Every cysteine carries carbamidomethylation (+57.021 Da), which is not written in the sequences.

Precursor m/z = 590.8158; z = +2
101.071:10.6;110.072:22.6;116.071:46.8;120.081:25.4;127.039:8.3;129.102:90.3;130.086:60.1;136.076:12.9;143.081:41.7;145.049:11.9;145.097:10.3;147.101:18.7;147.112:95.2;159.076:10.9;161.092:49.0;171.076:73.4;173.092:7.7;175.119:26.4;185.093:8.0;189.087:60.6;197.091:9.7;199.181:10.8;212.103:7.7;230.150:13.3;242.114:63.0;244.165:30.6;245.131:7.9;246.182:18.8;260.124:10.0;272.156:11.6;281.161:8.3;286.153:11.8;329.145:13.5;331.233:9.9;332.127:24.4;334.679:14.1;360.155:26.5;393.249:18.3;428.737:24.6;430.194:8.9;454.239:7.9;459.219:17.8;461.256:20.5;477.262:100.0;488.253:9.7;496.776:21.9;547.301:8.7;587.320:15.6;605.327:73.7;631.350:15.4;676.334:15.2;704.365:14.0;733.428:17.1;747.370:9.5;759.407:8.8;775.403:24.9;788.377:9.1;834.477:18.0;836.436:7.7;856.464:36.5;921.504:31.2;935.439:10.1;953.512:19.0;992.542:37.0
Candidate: STASTKPDFVK
Probability correct: 99%
Close rivals: -
Chemical formula: C52H85N13O18
Monoisotopic mass: 1179.6136 Da
Error: +3.0 ppm
Matched intensity: 60%
Bond coverage: 9 of 10
Neutral mass: 1179.617 Da
Order not shown by the fragments: P7-D8
Assignments:
101.071:10.6 = ?;110.072:22.6 = ?;116.071:46.8 = ?;120.081:25.4 = Imm-F;127.039:8.3 = ?;129.102:90.3 = y1-H2O;130.086:60.1 = y1-NH3;136.076:12.9 = ?;143.081:41.7 = ?;145.049:11.9 = ?;145.097:10.3 = int TA-CO;147.101:18.7 = ?;147.112:95.2 = y1;159.076:10.9 = int AS;161.092:49.0 = a2;171.076:73.4 = b2-H2O;173.092:7.7 = int TA;175.119:26.4 = ?;185.093:8.0 = ?;189.087:60.6 = b2;197.091:9.7 = ?;199.181:10.8 = ?;212.103:7.7 = ?;230.150:13.3 = int TK;242.114:63.0 = b3-H2O;244.165:30.6 = ?;245.131:7.9 = ?;246.182:18.8 = y2;260.124:10.0 = b3;272.156:11.6 = ?;281.161:8.3 = ?;286.153:11.8 = ?;329.145:13.5 = b4-H2O;331.233:9.9 = ?;332.127:24.4 = ?;334.679:14.1 = ?;360.155:26.5 = int PDF;393.249:18.3 = y3;428.737:24.6 = ?;430.194:8.9 = b5-H2O;454.239:7.9 = ?;459.219:17.8 = b9-H2O++;461.256:20.5 = y8++;477.262:100.0 = ?;488.253:9.7 = int KPDF;496.776:21.9 = y9++;547.301:8.7 = y10++;587.320:15.6 = y5-H2O;605.327:73.7 = y5;631.350:15.4 = ?;676.334:15.2 = ?;704.365:14.0 = ?;733.428:17.1 = y6;747.370:9.5 = ?;759.407:8.8 = ?;775.403:24.9 = ?;788.377:9.1 = b8;834.477:18.0 = y7;836.436:7.7 = ?;856.464:36.5 = ?;921.504:31.2 = y8;935.439:10.1 = b9;953.512:19.0 = ?;992.542:37.0 = y9

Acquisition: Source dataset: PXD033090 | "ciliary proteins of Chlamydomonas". The sample originates from Chlamydomonas reinhardtii. The sample: strain: 21gr (CC-1690, mt+); genotype: wild type; material: cilia. Digestion protease: trypsin. How were the spectra acquired? On Q Exactive HF, using HCD.